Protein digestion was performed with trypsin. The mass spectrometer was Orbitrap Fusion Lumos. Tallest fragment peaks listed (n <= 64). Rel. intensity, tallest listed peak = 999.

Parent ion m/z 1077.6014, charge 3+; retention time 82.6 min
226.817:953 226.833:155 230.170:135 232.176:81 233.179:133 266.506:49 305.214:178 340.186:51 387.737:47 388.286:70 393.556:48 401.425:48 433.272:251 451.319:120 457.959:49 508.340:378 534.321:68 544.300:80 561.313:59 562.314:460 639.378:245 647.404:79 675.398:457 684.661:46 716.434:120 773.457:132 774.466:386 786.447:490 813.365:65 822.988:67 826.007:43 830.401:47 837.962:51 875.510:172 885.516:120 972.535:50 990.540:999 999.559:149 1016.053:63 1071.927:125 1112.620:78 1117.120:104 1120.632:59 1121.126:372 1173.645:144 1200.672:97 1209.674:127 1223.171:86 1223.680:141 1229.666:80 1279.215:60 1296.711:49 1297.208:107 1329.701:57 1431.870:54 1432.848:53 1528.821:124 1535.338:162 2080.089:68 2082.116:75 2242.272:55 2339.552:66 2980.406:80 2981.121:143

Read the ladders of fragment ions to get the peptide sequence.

The precursor ion at m/z 1077.6014 carries charge 3+, so its neutral mass is 3229.782 Da.

y series, C-terminal residue first, counted from water plus a proton (19.018):
y1 451.319: +432.301 = K(+304.21)
y2 508.340: +57.021 = G
y3 639.378: +131.038 = M
y4 786.447: +147.069 = F
y5 885.516: +99.069 = V
y6 999.559: +114.043 = N
y7 1431.870: +432.311 = K(+304.21)
From the final y ion to the full peptide (MH+): 1798.92 = an unassigned stretch

b-ion ladder, read starting at the N-terminus, from a single proton (1.007):
b1 433.272: +432.265 = Q with the terminal +304.21
b2 562.314: +129.042 = E
b3 675.398: +113.084 = L/I
b4 774.466: +99.068 = V
b5 875.510: +101.044 = T
b6 990.540: +115.030 = D
b8 1200.672: +210.132 = a gap (could be L/I + P, in either order)

Between the cleavages of b 1200.672 and y 1431.870, by the precursor mass: 599.25 = an unassigned stretch

The steps fix [TMTpro]-QELVTD[210.132 Da][599.25 Da]K[TMTpro]NVFMGK[TMTpro], where a mass stands for residues that they leave open. Mass does not tell L from I, so L stands for either.

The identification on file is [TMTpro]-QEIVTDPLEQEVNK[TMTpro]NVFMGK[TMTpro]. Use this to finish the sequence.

210.132: PL, 210.137 by calculation
599.25: EQEVN, 599.255 by calculation
The peptide's calculated mass is 3229.784 Da.

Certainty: 0.99
Fragment assignments: 990.540 is b6, 786.447 is y4, 562.314 is b2, 675.398 is b3, 774.466 is b4, 508.340 is y2, 1121.126 is y14++, 433.272 is b1, 639.378 is y3, 305.214 is cleaved tag, 875.510 is b5, 999.559 is y6, 1173.645 is b15++, 1223.680 is b16++ isotope, 773.457 is y8++, 1071.927 is prec-NH3+++, 716.434 is y7++, 885.516 is y5, 451.319 is y1, 1297.208 is b17++ isotope, 1200.672 is b8, 1223.171 is b16++, 544.300 is b2-H2O, 647.404 is a3, 1112.620 is y14-NH3++, 534.321 is a2, 822.988 is y9++, 1016.053 is y12++, 1431.870 is y7, 340.186 is internal-PLE, 972.535 is b6-H2O, 1296.711 is b17++